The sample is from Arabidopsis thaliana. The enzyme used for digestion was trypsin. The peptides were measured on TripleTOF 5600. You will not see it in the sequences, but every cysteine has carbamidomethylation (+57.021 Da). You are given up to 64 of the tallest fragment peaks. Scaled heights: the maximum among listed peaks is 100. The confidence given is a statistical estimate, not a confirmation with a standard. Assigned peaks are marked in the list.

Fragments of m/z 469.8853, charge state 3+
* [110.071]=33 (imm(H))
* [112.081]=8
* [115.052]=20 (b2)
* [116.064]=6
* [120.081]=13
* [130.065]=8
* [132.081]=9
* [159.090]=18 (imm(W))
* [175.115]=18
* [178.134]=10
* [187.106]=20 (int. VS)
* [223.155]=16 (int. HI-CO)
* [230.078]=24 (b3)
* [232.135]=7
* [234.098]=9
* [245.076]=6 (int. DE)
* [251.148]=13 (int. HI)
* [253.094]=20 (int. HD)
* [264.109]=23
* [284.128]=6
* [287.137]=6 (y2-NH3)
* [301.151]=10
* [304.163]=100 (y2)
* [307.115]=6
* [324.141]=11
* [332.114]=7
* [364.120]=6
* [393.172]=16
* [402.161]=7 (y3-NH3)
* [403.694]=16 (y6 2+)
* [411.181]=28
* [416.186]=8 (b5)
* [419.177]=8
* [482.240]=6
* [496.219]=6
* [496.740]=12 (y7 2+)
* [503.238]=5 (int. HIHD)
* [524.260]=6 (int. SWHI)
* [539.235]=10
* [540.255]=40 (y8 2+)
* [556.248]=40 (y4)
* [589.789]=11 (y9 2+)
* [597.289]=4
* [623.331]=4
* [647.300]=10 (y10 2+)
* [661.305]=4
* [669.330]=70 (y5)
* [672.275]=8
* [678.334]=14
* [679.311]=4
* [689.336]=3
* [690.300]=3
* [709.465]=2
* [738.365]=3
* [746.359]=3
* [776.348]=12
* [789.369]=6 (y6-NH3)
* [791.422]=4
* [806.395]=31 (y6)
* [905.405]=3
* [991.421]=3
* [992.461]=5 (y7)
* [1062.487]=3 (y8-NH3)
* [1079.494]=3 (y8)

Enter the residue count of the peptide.
It contains 12 residues.

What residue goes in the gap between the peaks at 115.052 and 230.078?
The gap comes to 115.026. The residue that fits is aspartate (D), residue mass 115.027.

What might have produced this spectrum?
GGDVSWHIHDER
Probability correct: 0.99

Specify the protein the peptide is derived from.
Aminomethyltransferase, mitochondrial (GDCST, O65396), residues 170 to 181 (not unique: other genes encoding it, 1).

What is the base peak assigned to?
m/z 304.163 represents y2, namely the last 2 residues (ER), charge 1+.

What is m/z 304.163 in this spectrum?
The ion at m/z 304.163 is y2, corresponding to the last 2 residues (ER), charge 1+.

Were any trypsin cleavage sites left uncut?
None.